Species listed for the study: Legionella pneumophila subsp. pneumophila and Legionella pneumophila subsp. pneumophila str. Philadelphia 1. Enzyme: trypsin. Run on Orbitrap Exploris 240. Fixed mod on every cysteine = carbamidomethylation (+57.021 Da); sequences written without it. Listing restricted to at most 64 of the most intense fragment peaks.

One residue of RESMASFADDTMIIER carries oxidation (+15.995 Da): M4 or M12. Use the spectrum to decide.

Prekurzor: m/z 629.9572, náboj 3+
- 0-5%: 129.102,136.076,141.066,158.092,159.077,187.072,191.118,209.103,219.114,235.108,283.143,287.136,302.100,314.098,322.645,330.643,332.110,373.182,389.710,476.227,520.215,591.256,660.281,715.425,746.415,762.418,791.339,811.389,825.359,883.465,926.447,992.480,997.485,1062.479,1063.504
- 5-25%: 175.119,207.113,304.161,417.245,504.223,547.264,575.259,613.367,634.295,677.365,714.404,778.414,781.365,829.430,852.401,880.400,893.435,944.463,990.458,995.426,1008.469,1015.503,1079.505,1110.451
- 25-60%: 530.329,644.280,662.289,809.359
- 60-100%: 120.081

Putting the modification on M12 matches b5 at 575.259, b6 at 662.289 and b7 at 809.359; putting it on M4 does not. The site turns out to be M12: RESMASFADDTM[+15.9949]IIER.

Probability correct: 0.99
Interpreted peaks: 120.081 = F immonium, 141.066 = int AS-H2O, 158.092 = y1-NH3, 159.077 = int AS, 175.119 = y1, 187.072 = int AD, 191.118 = int FA-CO, 207.113 = int SF-CO, 219.114 = int FA, 235.108 = int SF, 287.136 = y2-NH3, 302.100 = int ADD, 304.161 = y2, 314.098 = int DDT-H2O, 322.645 = b6-H2O++, 332.110 = int DDT, 373.182 = b3, 389.710 = y6++, 417.245 = y3, 476.227 = a4, 504.223 = b4, 530.329 = y4, 547.264 = a5, 575.259 = b5, 613.367 = y5-CH4SO, 634.295 = a6, 644.280 = b6-H2O, 662.289 = b6, 677.365 = y5, 778.414 = y6, 781.365 = a7, 809.359 = b7, 852.401 = a8, 880.400 = b8, 893.435 = y7, 944.463 = y8-CH4SO, 990.458 = y8-H2O, 995.426 = b9, 1008.469 = y8, 1015.503 = y9-CH4SO, 1062.479 = y9-NH3, 1079.505 = y9, 1110.451 = b10